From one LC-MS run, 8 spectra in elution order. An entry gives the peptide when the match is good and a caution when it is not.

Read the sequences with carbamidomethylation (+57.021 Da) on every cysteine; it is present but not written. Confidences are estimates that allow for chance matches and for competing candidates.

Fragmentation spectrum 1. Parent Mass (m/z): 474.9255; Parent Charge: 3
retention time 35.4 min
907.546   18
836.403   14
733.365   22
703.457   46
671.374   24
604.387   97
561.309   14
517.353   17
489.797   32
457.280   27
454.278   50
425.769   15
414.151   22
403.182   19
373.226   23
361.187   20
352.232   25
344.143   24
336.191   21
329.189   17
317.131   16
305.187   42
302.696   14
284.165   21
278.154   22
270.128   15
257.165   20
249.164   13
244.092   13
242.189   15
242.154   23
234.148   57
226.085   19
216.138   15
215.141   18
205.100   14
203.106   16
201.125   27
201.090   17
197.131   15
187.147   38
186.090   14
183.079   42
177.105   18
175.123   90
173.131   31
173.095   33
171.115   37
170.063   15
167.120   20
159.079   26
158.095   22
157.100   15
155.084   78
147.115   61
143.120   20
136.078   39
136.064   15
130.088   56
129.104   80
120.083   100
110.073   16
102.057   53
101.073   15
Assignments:
- 102.057: a1
- 120.083: Imm-F
- 158.095: y1-NH3
- 173.095: a2
- 175.123: y1
- 183.079: b2-H2O
- 201.090: b2
- 302.696: y5++
- 352.232: y6++
- 425.769: y7++
- 454.278: y8++
- 489.797: y9++
- 517.353: y4
- 604.387: y5
- 703.457: y6
- 907.546: y8
Proposed peptide: EAENAGFVSTIKR picked at isotope +1, 0.99

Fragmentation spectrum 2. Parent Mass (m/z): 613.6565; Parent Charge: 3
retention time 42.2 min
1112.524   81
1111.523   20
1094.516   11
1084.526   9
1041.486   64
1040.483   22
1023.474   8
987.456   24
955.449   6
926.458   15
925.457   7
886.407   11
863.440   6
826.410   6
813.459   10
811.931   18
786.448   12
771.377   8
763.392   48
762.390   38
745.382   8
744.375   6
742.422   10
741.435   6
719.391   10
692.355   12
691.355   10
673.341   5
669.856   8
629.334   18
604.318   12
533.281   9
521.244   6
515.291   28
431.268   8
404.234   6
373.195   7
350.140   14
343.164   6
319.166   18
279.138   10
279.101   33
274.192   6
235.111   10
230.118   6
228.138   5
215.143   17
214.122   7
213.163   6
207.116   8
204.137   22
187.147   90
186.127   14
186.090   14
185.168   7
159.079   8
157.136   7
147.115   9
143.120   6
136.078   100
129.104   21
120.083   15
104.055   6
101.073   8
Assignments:
- 120.083: Imm-F
- 129.104: y1-H2O
- 136.078: Imm-Y
- 147.115: y1
- 186.127: y2-H2O
- 204.137: y2
- 230.118: internal TGA
- 319.166: y3
- 515.291: y5
- 629.334: y6
- 742.422: y7
- 813.459: y8
- 863.440: b9
Proposed peptide: EKTGAFTGAYAINPVN[Deamidated]GK, 0.90

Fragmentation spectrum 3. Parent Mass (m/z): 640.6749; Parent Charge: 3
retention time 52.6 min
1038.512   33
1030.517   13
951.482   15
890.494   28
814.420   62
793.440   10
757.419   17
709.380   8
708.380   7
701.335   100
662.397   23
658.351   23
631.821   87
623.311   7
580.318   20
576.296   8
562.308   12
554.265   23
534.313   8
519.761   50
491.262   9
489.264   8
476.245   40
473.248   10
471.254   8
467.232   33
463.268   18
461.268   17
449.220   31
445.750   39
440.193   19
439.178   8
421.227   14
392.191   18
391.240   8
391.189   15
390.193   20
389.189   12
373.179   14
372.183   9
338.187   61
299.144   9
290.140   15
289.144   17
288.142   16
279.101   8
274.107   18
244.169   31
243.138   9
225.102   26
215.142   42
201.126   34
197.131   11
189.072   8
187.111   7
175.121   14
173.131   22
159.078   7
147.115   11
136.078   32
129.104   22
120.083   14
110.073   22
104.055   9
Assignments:
- 104.055: Imm-M
- 120.083: Imm-F
- 129.104: y1-H2O
- 147.115: y1
- 244.169: y2
- 274.107: internal TGD
- 373.179: internal VTGD
- 391.240: y3
- 421.227: b8-NH3++
- 445.750: y8++
- 658.351: b6
- 662.397: y6
- 757.419: b7
- 793.440: y7
- 890.494: y8
- 1030.517: b10
Proposed peptide: IKDDSVVTGDPMSIAFPK, 0.90

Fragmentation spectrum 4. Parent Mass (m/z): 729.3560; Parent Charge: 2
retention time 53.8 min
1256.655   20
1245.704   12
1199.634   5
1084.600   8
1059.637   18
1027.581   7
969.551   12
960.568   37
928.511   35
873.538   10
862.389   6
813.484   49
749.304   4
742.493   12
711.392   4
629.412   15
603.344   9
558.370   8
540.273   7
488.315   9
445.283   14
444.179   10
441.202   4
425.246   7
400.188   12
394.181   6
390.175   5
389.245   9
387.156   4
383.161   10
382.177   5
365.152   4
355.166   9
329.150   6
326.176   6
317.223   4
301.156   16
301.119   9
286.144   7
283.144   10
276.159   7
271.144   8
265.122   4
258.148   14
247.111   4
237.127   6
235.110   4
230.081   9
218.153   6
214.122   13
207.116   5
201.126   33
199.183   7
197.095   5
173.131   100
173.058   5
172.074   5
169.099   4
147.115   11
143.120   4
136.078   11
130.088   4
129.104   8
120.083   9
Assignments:
- 120.083: Imm-F
- 129.104: y1-H2O
- 130.088: y1-NH3
- 136.078: Imm-Y
- 147.115: y1
- 201.126: y2-NH3
- 218.153: y2
- 237.127: a2
- 247.111: b2-H2O
- 265.122: b2
- 394.181: b3-H2O
- 749.304: y7
- 862.389: y8
Proposed peptide: YTFALLDGEDN[Deamidated]AK, 0.75

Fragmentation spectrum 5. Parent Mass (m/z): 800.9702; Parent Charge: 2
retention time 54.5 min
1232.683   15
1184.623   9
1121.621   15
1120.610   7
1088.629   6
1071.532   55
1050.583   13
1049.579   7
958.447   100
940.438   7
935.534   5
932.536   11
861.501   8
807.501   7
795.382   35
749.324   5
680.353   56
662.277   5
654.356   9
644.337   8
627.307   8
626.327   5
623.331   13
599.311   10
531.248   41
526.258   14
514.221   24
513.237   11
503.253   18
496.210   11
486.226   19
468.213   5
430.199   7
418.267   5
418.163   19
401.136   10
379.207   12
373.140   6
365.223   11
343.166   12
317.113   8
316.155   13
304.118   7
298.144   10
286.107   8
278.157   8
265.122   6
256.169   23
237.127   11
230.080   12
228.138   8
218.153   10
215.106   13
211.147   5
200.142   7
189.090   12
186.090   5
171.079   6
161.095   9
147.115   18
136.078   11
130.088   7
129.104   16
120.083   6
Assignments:
- 129.104: y1-H2O
- 130.088: y1-NH3
- 147.115: y1
- 200.142: y2-H2O
- 218.153: y2
- 256.169: b3
- 861.501: y8
- 932.536: y9
- 1088.629: y11
- 1232.683: y13
Proposed peptide: AAIIGSGVAGCIITVAK, 0.90

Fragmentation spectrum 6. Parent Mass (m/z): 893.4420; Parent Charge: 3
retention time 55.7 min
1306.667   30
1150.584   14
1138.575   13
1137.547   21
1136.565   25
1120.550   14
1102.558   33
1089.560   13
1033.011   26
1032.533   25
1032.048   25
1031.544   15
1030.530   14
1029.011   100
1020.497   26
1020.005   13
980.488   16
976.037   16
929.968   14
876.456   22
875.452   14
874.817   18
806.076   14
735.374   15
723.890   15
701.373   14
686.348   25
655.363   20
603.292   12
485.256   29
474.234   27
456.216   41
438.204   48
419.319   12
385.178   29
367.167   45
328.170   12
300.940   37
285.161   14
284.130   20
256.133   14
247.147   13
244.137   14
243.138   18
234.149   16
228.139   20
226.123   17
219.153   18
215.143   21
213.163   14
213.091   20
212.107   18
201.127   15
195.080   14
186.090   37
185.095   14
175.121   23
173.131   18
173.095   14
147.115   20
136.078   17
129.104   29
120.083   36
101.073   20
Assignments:
- 101.073: Imm-Q
- 120.083: Imm-F
- 136.078: Imm-Y
- 175.121: y1
- 213.091: b2-H2O
- 284.130: b3-H2O
- 285.161: internal GIN
- 385.178: b4-H2O
- 456.216: b5-H2O
- 485.256: y3
- 603.292: b6-H2O
- 655.363: y5
- 735.374: y12++
- 875.452: y7-H2O
- 876.456: y7-NH3
- 929.968: y15++
- 980.488: y16++
- 1020.005: y17-H2O++
- 1020.497: y17-NH3++
- 1029.011: y17++
- 1102.558: y18++
- 1136.565: y9
- 1306.667: y11
Proposed peptide: ETATAFPTFQNYGINEHTGIYFR picked at isotope +1, 0.90

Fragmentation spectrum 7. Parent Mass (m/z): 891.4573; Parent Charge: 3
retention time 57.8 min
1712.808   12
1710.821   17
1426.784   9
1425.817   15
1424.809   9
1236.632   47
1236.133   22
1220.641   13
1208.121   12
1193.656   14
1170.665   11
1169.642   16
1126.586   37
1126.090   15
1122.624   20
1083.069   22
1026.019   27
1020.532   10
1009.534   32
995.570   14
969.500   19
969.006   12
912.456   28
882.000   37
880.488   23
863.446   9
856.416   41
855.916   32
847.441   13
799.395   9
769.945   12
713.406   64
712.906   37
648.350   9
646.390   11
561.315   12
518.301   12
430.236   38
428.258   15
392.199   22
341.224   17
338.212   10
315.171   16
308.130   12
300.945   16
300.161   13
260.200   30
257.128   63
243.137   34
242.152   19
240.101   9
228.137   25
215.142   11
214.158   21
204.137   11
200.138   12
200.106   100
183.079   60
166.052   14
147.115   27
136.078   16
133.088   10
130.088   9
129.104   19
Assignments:
- 129.104: y1-H2O
- 130.088: y1-NH3
- 136.078: Imm-Y
- 147.115: y1
- 183.079: b2-NH3
- 200.106: b2
- 215.142: internal IE-CO
- 228.137: internal LN
- 240.101: b3-NH3
- 243.137: internal IE
- 257.128: b3
- 260.200: y2
- 308.130: internal GYS
- 315.171: internal SLN
- 341.224: internal LNL
- 428.258: internal SLNL
- 646.390: y5
- 847.441: b8
- 855.916: y14++
- 856.416: y14++ M+1
- 880.488: y7
- 912.456: y15++
- 969.006: y16++
- 969.500: y16++ M+1
- 1009.534: y8
- 1026.019: y17++
- 1122.624: y9
- 1126.090: y19++
- 1126.586: y19++ M+1
- 1193.656: y10
- 1236.133: y21++
- 1236.632: y21++ M+1
- 1710.821: y14
Proposed peptide: AQGYSLNLINCDQAIESFKEELK picked at isotope +2, 0.99

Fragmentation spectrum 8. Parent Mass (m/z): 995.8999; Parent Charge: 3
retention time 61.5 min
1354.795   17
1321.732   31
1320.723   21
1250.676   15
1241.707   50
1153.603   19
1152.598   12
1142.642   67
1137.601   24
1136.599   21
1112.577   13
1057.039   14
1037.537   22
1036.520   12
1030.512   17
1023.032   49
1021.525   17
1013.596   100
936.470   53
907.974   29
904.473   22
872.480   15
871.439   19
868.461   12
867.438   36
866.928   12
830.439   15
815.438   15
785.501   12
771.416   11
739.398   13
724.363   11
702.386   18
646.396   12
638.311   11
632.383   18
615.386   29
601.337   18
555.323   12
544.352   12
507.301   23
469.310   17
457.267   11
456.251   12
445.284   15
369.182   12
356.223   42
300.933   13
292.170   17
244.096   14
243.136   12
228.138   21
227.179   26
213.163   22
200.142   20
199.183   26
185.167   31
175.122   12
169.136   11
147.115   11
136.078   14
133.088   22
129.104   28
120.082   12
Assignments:
- 129.104: y1-H2O
- 136.078: Imm-Y
- 147.115: y1
- 200.142: a2
- 228.138: b2
- 244.096: internal DGA
- 356.223: b6-H2O++
- 445.284: y4
- 507.301: y10++
- 544.352: y5
- 615.386: y6
- 632.383: b5
- 771.416: b14-NH3++
- 785.501: y8
- 815.438: b15++
- 1013.596: y10
- 1142.642: y11
- 1241.707: y12
- 1354.795: y13
Proposed peptide: QVYKLPESLSLQDGALVEPMAVAVQAVK picked at isotope +2, 0.90

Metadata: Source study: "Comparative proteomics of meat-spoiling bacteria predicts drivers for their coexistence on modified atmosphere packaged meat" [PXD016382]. Experimental condition: material: bacterial cells; medium: meat simulation medium; time: exponential growth phase. Enzymatic digestion was performed using trypsin. Fragment spectra were generated by HCD and measured on Q Exactive HF-X.